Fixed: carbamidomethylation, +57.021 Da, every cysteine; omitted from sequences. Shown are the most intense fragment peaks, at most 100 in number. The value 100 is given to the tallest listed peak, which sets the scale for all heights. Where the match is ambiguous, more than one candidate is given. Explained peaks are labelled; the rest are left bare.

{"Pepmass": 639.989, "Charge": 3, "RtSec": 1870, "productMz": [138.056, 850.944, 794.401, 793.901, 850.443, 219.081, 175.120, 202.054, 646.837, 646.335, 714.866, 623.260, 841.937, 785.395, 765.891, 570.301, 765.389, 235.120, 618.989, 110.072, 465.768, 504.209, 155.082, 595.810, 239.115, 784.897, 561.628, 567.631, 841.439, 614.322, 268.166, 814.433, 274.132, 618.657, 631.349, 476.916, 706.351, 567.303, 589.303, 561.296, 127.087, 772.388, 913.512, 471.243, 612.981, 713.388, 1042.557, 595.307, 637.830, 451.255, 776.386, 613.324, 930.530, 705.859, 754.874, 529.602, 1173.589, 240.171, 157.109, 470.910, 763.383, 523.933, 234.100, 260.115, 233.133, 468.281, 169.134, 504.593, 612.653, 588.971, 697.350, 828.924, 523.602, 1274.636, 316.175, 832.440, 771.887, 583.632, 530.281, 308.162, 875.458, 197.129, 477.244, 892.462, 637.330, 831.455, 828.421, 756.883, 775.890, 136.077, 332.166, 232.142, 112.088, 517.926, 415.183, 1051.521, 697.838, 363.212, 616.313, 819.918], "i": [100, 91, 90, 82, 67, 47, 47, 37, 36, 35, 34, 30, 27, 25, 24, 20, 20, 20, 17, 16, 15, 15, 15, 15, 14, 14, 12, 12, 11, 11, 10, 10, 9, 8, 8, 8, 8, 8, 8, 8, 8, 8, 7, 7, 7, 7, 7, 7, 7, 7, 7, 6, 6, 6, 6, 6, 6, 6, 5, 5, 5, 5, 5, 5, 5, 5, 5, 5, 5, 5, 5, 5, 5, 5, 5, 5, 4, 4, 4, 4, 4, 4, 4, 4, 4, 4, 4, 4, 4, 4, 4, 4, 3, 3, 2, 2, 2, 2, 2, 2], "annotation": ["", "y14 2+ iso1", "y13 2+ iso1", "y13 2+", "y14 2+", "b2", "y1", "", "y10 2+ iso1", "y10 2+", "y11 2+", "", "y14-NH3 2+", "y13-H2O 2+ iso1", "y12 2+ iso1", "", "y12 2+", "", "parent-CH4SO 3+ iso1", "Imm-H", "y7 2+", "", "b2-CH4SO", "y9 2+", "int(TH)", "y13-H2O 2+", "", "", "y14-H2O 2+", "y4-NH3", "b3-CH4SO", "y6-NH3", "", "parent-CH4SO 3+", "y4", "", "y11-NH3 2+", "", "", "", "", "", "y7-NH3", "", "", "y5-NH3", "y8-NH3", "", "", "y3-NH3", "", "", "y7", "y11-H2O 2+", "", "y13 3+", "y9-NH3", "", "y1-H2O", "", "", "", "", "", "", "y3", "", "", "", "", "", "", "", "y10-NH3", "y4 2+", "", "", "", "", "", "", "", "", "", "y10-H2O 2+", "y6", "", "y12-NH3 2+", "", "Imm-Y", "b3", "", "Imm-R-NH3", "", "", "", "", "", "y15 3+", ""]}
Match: AM(+15.99)LGTHTMEVTVYHRR 0.99
Calculated monoisotopic mass: 1916.9349 Da
Explained intensity: 65%
Bond coverage: 12 of 15
Source protein: Melanocyte protein PMEL (PMEL, P40967)
Observed mass: 1916.945 Da
Order not fixed by the main ion series: M8-E9, T11-V12, H14-R15

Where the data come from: The sample material stems from Homo sapiens. Enzyme: trypsin. Method used for fragmentation: HCD.